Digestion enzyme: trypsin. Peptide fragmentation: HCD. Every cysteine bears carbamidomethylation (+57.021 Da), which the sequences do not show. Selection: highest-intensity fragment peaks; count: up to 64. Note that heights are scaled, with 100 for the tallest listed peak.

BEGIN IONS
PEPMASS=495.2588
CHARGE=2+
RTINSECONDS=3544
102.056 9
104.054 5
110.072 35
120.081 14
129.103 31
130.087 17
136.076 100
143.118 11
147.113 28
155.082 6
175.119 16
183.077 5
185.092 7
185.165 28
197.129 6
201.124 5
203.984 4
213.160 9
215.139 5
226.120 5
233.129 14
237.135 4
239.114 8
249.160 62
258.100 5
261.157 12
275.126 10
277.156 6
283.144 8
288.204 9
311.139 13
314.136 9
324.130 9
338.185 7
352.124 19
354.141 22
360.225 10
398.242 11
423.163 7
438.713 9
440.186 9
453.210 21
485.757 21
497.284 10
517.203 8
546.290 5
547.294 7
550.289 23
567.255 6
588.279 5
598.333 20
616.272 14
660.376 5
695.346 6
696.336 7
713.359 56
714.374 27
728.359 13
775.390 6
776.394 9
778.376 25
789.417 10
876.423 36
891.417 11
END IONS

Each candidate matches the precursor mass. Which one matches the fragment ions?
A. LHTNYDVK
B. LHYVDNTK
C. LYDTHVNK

C

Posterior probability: 99%
Fragment matches:
  110.07 imm H
  129.10 y1-H2O
  130.09 y1-NH3
  136.08 imm Y
  147.11 y1
  237.14 int. HV
  239.11 int. TH
  249.16 a2
  261.16 y2
  277.16 b2
  338.19 int. THV
  354.14 int. DTH
  360.23 y3
  438.71 y7^2
  453.21 int. DTHV
  497.28 y4
  517.20 int. YDTH
  598.33 y5
  695.35 y6-H2O
  696.34 y6-NH3
  713.36 y6
  876.42 y7